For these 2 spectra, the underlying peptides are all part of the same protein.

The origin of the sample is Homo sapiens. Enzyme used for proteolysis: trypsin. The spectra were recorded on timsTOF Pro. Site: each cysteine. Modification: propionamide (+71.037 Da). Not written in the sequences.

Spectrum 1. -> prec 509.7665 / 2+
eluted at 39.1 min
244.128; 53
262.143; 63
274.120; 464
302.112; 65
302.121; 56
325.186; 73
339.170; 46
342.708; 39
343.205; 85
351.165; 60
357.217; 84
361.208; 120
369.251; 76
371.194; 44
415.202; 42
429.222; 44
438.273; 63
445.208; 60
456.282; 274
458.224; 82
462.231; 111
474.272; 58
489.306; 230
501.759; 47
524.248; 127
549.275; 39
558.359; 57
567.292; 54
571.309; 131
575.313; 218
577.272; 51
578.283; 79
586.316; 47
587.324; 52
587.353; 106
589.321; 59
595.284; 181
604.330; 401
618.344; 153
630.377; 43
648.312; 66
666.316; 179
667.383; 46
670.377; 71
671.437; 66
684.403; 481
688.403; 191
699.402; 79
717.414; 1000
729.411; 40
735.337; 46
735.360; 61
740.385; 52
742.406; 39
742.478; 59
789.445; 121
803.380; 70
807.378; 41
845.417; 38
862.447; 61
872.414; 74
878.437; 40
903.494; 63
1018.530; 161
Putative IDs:
1. DWLDKVDK, probability 0.99
Peaks accounted for: 244.128 is y2-H2O; 262.143 is y2; 274.120 is a2; 302.112 is b2; 361.208 is y3; 415.202 is b3; 456.282 is internal LDKV; 458.224 is internal DKVD; 489.306 is y4; 586.316 is y5-H2O; 604.330 is y5; 699.402 is y6-H2O; 717.414 is y6; 872.414 is b7; 903.494 is y7

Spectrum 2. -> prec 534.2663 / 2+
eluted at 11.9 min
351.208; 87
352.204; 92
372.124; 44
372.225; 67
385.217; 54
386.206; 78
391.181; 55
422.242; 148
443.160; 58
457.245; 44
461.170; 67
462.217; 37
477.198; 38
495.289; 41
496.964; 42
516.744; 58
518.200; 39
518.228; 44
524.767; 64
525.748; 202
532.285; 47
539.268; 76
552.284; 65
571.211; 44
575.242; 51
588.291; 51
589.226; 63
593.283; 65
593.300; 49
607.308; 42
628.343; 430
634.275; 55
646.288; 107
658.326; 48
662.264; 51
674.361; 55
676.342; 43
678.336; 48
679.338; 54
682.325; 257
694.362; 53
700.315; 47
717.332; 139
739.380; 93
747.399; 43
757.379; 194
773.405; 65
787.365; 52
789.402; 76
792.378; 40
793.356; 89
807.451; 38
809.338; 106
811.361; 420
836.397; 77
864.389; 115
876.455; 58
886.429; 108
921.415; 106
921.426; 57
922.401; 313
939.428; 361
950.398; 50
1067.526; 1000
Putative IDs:
1. KQEMEAFGK, probability 0.99
Peaks accounted for: 351.208 is y3; 386.206 is b3; 422.242 is y4; 461.170 is internal EMEA; 525.748 is parent-NH3 2+; 646.288 is b5; 682.325 is y6; 717.332 is b6; 793.356 is y7-H2O; 811.361 is y7; 836.397 is a7; 864.389 is b7; 921.415 is b8; 922.401 is y8-NH3; 939.428 is y8; 1067.526 is parent

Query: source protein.
Spectrin beta chain, non-erythrocytic 2 (SPTBN2, O15020).